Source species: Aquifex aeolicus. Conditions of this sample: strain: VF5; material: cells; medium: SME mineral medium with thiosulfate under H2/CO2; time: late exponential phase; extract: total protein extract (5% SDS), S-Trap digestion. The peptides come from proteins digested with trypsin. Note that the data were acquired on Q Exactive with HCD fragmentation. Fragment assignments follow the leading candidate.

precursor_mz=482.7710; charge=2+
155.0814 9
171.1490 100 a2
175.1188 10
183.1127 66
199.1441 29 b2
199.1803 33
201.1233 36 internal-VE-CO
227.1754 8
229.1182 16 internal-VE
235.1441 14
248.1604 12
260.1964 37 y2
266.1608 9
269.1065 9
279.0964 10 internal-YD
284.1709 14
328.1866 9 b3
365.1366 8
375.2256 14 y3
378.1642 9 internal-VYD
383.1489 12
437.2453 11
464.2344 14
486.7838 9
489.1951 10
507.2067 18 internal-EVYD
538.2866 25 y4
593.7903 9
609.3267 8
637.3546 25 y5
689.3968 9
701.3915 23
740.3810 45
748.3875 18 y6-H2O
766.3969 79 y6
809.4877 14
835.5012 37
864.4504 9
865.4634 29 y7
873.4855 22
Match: VVEVYDLK [0.99]
Modifications: none
Formula: C45H73N9O14
Precursor error: -0.3 ppm
Share of listed intensity explained: 52%
Cleavages seen: 6 of 7
Protein match: Uncharacterized protein aq_755 (aq_755, O66957)
Protein's organism: Aquifex aeolicus
Neutral mass: 963.527 Da